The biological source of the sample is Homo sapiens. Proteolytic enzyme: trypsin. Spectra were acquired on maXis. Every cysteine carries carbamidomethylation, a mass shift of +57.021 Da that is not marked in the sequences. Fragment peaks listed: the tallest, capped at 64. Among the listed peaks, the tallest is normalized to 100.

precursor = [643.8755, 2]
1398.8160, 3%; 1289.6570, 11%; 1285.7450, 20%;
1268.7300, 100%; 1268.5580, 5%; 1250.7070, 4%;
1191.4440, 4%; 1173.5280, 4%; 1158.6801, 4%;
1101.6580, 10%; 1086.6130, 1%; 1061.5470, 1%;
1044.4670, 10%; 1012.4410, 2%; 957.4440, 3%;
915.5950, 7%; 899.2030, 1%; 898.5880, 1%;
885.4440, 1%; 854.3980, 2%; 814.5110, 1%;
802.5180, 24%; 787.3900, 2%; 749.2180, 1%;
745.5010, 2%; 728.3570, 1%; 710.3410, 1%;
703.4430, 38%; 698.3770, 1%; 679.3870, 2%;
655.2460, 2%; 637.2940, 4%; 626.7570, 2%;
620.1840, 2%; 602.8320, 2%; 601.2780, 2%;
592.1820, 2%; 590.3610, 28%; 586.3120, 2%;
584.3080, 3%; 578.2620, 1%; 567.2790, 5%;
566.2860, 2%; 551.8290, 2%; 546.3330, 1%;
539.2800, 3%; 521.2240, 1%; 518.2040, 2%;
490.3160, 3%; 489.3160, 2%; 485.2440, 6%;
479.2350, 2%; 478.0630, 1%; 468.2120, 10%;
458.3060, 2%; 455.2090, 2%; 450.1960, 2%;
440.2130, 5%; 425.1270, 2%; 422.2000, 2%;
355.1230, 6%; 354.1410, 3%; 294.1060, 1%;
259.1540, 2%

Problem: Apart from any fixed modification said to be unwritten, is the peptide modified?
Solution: Nope.

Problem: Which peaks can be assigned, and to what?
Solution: y4 = 489.3160 | y5 +T = 590.3610 | y6 +I = 703.4430 | y7 +V = 802.5180 | y8 +L = 915.5950 | y8(2+) = 458.3060 | y10 +GE = 1101.6580 | y11 +G = 1158.6801 | b5 = 485.2440 | b6 +V = 584.3080 | y8-NH3 = 898.5880 | b4-H2O = 354.1410 | b4-NH3 = 355.1230 | b5-NH3 = 468.2120 | b6-H2O = 566.2860 | b6-NH3 = 567.2790 | b7-H2O = 679.3870

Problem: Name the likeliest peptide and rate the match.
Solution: QGGELVITSVKR
Confidence in the match: 0.99

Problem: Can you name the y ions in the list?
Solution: y4, y5, y6, y7, y8, y10 and y11.